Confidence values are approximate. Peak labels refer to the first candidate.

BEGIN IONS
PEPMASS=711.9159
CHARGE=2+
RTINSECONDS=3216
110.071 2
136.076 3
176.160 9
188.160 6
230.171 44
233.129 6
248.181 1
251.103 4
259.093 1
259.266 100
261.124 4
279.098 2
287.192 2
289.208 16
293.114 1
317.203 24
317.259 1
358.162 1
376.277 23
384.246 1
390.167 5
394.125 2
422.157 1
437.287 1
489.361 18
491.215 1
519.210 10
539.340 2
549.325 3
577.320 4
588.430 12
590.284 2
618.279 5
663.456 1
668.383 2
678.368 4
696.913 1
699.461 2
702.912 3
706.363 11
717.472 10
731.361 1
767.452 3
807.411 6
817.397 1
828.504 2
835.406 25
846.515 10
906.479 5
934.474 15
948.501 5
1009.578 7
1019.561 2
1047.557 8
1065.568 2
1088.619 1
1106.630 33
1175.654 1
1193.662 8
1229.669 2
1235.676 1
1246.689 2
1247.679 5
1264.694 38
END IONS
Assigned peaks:
Imm-Y: 136.076
whole tag: 230.171
internal PY-CO: 233.129
internal EE: 259.093
internal PY: 261.124
a1: 289.208
internal YE: 293.114
b1: 317.203
internal EEV: 358.162
y1: 376.277
internal PYE: 390.167
internal YEE: 422.157
y2: 489.361
internal PYEE: 519.210
a3: 549.325
b3: 577.320
y3: 588.430
internal PYEEV: 618.279
a4: 678.368
y4-H2O: 699.461
parent-H2O++: 702.912
b4: 706.363
y4: 717.472
internal PYEEVL: 731.361
a5: 807.411
b5-H2O: 817.397
y5-H2O: 828.504
b5: 835.406
y5: 846.515
a6: 906.479
b6: 934.474
y6: 1009.578
a7: 1019.561
b7: 1047.557
y7-H2O: 1088.619
y7: 1106.630
Top hit: (tmt)-SPYEEVLK(tmt) - 99%
Modified residues: a TMT 6/10/11-plex tag on the N-terminus and a TMT 6/10/11-plex tag on K8 | Elemental formula: C60[13C]8H109N11[15N]2O19 | Precursor error: +0.0 ppm | Share of listed intensity explained: 61% | Cleavages seen: 7 of 7 | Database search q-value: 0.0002 | Protein match: Homoserine dehydrogenase (hom, P19582) | Protein positions: 174-181 | Organism: Bacillus subtilis | Precursor neutral mass: 1421.817 Da | Residues the ladder does not order: none

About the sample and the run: The biological source of the sample is Bacillus subtilis PY79. Conditions of this sample: strain: PY79; material: mature spores; extract: high pH reversed-phase peptide fraction; fraction: 2. Digestion of the proteins employed trypsin. Acquired on Orbitrap Fusion.